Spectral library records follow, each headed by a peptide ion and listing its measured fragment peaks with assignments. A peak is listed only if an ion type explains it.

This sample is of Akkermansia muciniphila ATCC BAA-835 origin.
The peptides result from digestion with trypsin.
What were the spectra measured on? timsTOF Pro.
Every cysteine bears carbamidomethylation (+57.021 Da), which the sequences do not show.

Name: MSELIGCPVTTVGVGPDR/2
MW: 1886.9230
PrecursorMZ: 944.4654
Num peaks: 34
330.1104 4 b3-H2O
330.1668 1 SEL internal
348.1203 7 b3
387.1960 2 y3
433.2084 4 a4
443.1908 1 b4-H2O
443.2502 3 SELI internal
444.2183 14 y4
461.2047 22 b4
543.2900 2 y5
546.2938 8 a5
556.2799 2 b5-H2O
574.2881 23 b5
600.3081 14 y6
603.3159 2 a6
613.2958 2 b6-H2O
629.3117 1 y12++
631.3102 8 b6
699.3731 5 y7
763.3410 4 a7
773.3275 3 b7-H2O
791.3366 20 b7
800.4191 5 y8
878.9399 1 y17++
901.4727 8 y9
987.4571 3 b9
1097.5922 23 y11
1257.6256 3 y12
1288.6256 1 b12
1314.6520 10 y13
1427.7223 6 y14
1540.8105 7 y15
1669.8545 3 y16
1887.9259 100 prec
Reliability: very strong

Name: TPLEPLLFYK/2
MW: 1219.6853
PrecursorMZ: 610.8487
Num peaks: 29
243.1328 2 LE internal
294.1785 2 b3-H2O
310.1762 13 y2
311.1369 2 FY internal
312.1917 7 b3
324.2276 4 PLL internal
340.1872 9 PLE internal
413.2383 3 a4
423.2213 3 b4-H2O
441.2321 26 b4
453.2668 2 LEPL internal
455.2547 1 y7++
457.2410 9 y3
471.2956 5 PLLF internal
511.7928 2 y8++
550.3201 2 PLEPL internal
570.3273 12 y4
633.3502 3 b6-H2O
651.3676 6 b6
663.4001 4 PLEPLL internal
683.4031 7 y5
763.4476 11 y6-NH3
780.4615 67 y6
891.4975 6 y7-H2O
909.5051 28 y7
1022.5883 20 y8
1101.6316 5 y9-H2O
1119.6429 75 y9
1220.6874 100 prec
Reliability: very strong